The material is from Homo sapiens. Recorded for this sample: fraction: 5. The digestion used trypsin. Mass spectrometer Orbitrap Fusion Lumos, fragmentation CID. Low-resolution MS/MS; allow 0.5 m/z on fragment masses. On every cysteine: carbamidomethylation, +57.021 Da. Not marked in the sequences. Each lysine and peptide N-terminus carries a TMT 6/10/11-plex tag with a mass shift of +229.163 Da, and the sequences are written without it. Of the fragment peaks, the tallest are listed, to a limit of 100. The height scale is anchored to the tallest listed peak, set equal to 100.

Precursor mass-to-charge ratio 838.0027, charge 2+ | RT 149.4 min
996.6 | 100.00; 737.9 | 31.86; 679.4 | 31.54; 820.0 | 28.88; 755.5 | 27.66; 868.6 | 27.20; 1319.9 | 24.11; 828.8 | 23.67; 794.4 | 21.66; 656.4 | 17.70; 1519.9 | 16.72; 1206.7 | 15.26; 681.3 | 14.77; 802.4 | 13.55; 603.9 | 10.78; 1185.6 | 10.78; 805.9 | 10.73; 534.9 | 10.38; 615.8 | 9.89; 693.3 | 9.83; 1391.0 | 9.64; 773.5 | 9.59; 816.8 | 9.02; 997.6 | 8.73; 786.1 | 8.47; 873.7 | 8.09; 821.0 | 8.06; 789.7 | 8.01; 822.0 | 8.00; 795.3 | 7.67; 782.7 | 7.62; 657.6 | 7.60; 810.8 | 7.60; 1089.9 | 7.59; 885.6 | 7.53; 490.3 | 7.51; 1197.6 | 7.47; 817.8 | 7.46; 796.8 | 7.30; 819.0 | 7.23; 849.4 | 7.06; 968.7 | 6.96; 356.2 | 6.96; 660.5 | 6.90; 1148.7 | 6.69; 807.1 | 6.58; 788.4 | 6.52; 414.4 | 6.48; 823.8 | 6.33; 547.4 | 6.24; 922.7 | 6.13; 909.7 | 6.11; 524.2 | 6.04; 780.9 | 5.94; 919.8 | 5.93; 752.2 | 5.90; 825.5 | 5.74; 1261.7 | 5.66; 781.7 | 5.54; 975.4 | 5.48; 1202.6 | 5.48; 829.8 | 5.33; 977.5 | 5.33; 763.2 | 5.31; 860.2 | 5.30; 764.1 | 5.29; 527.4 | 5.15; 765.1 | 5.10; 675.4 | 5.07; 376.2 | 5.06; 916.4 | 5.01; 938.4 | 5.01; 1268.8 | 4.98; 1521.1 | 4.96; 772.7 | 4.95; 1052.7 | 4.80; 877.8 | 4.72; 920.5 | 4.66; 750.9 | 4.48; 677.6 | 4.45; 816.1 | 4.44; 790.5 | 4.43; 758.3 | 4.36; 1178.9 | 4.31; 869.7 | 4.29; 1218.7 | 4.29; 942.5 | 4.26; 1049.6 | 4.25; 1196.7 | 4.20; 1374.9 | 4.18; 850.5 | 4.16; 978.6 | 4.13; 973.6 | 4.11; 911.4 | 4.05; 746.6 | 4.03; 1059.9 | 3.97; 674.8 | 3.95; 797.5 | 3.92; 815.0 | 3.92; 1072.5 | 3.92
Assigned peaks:
- y3, 356.2
- b2, 414.4
- b3, 527.4
- b4, 656.4
- b4 isotope, 657.6
- y6, 679.4
- b5, 755.5
- p-H2O 2+, 828.8
- b6, 868.6
- b6 isotope, 869.7
- a7, 968.7
- b7, 996.6
- b7 isotope, 997.6
- y10, 1148.7
- b9, 1206.7
- y11, 1261.7
- b10, 1319.9
- y12, 1374.9
- b11, 1391.0
- b12, 1519.9
- b12 isotope, 1521.1
Top hit: ALIEVLQPLIAEH
Conf.: almost certain, 99%
Share of listed intensity explained: 39%
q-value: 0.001
Protein match: Tryptophan--tRNA ligase, cytoplasmic (WARS1, P23381)
Termini: one end was not made by the enzyme
Order taken from the database: P8-L9